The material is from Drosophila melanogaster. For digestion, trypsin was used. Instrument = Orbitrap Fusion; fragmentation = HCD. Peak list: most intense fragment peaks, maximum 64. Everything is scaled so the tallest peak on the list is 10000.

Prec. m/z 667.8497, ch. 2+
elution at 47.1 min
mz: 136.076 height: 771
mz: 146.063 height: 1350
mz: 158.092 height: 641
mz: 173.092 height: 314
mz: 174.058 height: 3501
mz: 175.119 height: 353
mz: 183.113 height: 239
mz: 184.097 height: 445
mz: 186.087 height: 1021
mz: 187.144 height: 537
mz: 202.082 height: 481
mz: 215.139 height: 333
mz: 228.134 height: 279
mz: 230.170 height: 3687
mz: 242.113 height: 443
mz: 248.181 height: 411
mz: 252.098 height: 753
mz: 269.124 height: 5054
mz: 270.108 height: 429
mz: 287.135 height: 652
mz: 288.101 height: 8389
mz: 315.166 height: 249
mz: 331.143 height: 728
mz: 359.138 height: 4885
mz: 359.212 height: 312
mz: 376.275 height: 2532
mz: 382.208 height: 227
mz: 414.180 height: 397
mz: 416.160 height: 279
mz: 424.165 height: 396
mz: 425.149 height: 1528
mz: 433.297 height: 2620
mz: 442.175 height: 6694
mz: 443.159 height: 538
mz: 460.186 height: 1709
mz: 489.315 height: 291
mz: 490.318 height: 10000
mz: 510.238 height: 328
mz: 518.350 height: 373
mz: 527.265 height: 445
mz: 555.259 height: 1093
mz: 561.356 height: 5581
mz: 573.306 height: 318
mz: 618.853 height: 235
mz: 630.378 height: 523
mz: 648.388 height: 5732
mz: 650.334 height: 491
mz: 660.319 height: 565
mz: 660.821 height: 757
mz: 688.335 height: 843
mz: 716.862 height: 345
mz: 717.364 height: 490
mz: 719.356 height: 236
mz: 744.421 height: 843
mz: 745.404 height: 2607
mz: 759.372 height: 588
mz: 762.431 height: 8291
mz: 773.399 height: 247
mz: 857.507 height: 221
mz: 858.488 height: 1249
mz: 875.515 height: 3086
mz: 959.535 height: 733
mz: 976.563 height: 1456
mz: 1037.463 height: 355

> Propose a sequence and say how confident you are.
(ac)-MNATLNSAGGK(tmt)
Reliability: 99%

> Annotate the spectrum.
146.063: a1, 158.092: internal-NA-28, 173.092: internal-AT, 174.058: b1, 186.087: internal-NA, 187.144: internal-TL-28, 202.082: internal-NS, 215.139: internal-TL, 228.134: internal-LN, 230.170: cleaved tag, 269.124: internal-NAT-18, 287.135: internal-NAT, 288.101: b2, 315.166: internal-LNS, 331.143: a3, 359.138: b3, 376.275: y1, 433.297: y2, 442.175: b4-18, 443.159: b4-17, 460.186: b4, 490.318: y3, 555.259: b5-18, 561.356: y4, 630.378: y5-18, 648.388: y5, 744.421: y6-18, 745.404: y6-17, 762.431: y6, 857.507: y7-18, 858.488: y7-17, 875.515: y7, 959.535: y8-17, 976.563: y8

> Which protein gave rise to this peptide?
Protein TAPT1 homolog (CG7218, Q9VED0), residues 1 to 11.